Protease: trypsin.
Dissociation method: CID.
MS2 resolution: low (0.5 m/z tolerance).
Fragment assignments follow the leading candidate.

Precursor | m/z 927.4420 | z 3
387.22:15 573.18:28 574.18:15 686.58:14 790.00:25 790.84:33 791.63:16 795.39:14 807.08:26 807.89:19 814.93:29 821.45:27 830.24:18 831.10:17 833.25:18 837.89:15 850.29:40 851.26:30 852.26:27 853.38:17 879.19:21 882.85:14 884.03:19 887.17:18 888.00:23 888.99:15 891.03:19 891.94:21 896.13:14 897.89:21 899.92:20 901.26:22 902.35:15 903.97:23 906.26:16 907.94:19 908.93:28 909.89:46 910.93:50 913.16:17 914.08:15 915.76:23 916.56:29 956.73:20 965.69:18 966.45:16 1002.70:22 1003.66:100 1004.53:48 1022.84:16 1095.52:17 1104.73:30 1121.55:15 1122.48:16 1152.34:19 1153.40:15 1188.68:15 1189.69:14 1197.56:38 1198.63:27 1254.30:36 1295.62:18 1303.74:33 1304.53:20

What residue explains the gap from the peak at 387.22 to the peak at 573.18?
Delta = 185.96; match: tryptophan (W) (residue mass 186.08).

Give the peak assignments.
y3 387.22, y4 573.18, y9 1121.55, y14(2+) 814.93, y16(2+) 899.92, b12 1152.34, b14(2+) 686.58, b17(2+) 830.24, b18(2+) 887.17, b19(2+) 915.76, b20(2+) 965.69, b21(2+) 1022.84, b22(2+) 1104.73, b23(2+) 1197.56, b24(2+) 1254.30, b25(2+) 1303.74, y6-H2O 833.25, b22-H2O(2+) 1095.52, b17-H2O(2+) or y23(3+) 821.45, b12+i 1153.40

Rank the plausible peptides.
- C[Carbamidomethyl]GTALDHGVAAVGYGTENGVDYWIVR, 99%

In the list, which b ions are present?
b12, b14, b17, b18, b19, b20, b21, b22, b23, b24 and b25.

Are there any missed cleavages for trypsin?
No missed cleavages.